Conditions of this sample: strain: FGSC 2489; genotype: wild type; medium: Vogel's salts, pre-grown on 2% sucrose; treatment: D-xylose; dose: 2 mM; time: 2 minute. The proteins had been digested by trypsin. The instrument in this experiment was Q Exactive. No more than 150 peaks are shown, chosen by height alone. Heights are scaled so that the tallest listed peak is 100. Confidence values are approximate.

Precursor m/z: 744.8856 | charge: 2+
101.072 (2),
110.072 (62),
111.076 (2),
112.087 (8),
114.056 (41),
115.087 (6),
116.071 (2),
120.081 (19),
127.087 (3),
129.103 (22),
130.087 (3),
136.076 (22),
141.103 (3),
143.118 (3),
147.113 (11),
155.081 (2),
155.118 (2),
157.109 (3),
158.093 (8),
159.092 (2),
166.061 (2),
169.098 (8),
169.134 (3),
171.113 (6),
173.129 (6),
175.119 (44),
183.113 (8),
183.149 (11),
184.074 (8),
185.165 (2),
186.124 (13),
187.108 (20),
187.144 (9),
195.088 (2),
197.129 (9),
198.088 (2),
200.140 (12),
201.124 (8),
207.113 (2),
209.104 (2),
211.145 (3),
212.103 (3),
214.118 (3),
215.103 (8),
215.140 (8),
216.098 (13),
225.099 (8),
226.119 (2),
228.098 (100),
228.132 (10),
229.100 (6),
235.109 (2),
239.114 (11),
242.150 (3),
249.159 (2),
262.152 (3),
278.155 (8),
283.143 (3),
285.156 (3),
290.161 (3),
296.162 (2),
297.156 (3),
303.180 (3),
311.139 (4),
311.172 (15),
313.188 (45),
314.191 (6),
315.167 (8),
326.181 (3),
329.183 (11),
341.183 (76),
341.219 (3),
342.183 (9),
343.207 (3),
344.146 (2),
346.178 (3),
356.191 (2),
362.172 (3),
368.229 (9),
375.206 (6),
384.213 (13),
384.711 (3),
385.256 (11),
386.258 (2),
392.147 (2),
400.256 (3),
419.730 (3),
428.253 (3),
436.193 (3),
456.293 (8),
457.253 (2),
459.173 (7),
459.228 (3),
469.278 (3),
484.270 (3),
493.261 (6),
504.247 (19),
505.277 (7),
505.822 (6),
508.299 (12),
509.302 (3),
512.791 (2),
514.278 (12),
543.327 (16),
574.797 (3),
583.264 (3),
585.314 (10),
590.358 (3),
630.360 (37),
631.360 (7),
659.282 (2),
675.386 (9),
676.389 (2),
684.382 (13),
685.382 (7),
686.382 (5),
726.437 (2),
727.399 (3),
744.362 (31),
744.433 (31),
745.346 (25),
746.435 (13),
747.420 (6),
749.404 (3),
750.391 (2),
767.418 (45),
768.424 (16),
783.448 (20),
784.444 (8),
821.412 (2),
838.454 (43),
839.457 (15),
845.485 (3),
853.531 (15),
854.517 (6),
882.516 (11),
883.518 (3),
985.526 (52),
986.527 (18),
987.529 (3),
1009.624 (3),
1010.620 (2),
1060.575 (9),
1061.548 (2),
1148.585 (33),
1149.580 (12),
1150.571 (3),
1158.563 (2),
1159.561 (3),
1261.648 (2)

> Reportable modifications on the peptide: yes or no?
Yes. What should be reported: acetylation on the N-terminus.

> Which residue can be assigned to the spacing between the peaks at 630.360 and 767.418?
The peaks are 137.058 apart, matching histidine (H) with residue mass 137.059.

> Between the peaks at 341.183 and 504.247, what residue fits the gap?
A gap of 163.064 fits tyrosine (Y), residue mass 163.063.

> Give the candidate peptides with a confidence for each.
[+42.0106]-ANLYFAHSSAPLR
Assignment confidence: almost certain, 99%

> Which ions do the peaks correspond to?
imm. H: 110.072
imm. H isotope: 111.076
imm. R-NH3: 112.087
b1: 114.056
imm. F: 120.081
imm. Y: 136.076
internal AP-CO: 141.103
y1-H2O: 157.109
y1-NH3: 158.093
internal AP: 169.098
y1: 175.119
internal PL-CO: 183.149
internal AH: 209.104
internal PL: 211.145
internal HS: 225.099
b2: 228.098
b2 isotope: 229.100
internal YF-CO: 283.143
internal YF: 311.139
a3: 313.188
a3 isotope: 314.191
b3: 341.183
b3 isotope: 342.183
y3-NH3: 368.229
y7-H2O 2+: 375.206
y7 2+: 384.213
y7 2+ isotope: 384.711
y3: 385.256
y3 isotope: 386.258
y8 2+: 419.730
y4: 456.293
y9 2+: 493.261
b4: 504.247
y5: 543.327
y10 2+: 574.797
y6: 630.360
y6 isotope: 631.360
y7-H2O: 749.404
y7-NH3: 750.391
y7: 767.418
y7 isotope: 768.424
y8: 838.454
y8 isotope: 839.457
y9: 985.526
y9 isotope: 986.527
y9 2nd isotope: 987.529
y10: 1148.585
y10 isotope: 1149.580